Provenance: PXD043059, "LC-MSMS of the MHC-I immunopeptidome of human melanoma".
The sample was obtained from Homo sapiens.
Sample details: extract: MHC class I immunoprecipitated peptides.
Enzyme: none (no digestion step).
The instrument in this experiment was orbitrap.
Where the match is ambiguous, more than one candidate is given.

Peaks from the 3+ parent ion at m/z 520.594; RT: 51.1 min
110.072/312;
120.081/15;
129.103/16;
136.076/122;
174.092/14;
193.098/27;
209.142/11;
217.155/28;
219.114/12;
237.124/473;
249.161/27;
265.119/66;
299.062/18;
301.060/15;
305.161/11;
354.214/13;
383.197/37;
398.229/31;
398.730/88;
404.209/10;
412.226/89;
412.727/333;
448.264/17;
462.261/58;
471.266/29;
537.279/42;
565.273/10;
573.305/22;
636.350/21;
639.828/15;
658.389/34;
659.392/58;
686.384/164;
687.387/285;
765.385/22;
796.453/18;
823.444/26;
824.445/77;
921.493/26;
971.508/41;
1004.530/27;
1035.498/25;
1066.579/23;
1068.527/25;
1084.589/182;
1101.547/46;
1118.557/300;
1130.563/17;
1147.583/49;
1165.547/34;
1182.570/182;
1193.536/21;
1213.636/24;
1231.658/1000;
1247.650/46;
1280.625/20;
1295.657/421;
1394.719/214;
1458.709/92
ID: TYINM(+15.99)REVSQRF
Certainty: firm, 99%
Could also be: none in contention
Modified residues: oxidation on M5; Calculated mass: 1558.7562 Da; Explained intensity: 52%; Bonds covered: 8 of 11; Protein: Calpain-3 (CAPN3, P20807); Organism: Homo sapiens; Measured neutral mass: 1558.760 Da; Order taken from the database: S9-F12
Peak labels:
1231.658	y10-CH4SO
237.124	a2
1295.657	y10
1394.719	y11-CH4SO
1182.570	y9
136.076	imm Y
1458.709	y11
265.119	b2
537.279	y4
383.197	y6^2
1165.547	y9-NH3
471.266	internal-VSQR
1004.530	y8-CH4SO
921.493	y7
1068.527	y8
765.385	y6
636.350	y5
120.081	imm F
305.161	y2-NH3